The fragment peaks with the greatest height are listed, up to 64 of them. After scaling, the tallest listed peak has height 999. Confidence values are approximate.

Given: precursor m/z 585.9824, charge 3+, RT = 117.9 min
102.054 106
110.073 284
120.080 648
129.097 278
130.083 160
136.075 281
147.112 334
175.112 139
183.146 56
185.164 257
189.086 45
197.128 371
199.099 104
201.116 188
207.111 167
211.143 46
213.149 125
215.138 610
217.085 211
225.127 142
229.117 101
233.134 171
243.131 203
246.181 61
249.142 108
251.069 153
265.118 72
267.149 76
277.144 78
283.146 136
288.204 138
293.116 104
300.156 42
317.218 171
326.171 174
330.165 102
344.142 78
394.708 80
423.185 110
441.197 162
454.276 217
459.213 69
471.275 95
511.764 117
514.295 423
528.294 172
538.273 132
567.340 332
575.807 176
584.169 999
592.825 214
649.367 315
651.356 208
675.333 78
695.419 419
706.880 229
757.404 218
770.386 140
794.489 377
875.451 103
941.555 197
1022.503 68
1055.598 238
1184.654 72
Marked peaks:
  102.054 a1
  110.073 imm H
  120.080 imm F
  147.112 y1
  215.138 a2
  229.117 internal DL
  243.131 b2
  246.181 y2
  317.218 y3
  326.171 b3-H2O
  330.165 internal LTD
  441.197 b4-H2O
  454.276 y4
  459.213 b4
  592.825 y10(2+)
  649.367 y11(2+)
  695.419 y6
  706.880 y12(2+)
  757.404 y13(2+)
  794.489 y7
  941.555 y8
  1055.598 y9
Sequence: ELTDLENFVQLHAVK
Match probability: 0.99
Theoretical neutral mass: 1754.9203 Da
Intensity explained: 44%
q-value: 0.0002
Protein match: Protein disulfide-isomerase (HPBE_LOCUS6143, A0A183FHB8)
Species: Heligmosomoides polygyrus

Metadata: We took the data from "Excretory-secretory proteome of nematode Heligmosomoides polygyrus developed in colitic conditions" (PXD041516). organism=Heligmosomoides polygyrus bakeri. Experimental condition: material: excretory-secretory products; time: L4 stage (6 days post infection). The protein sample was treated with trypsin for digestion. Data were collected on LTQ Orbitrap Elite.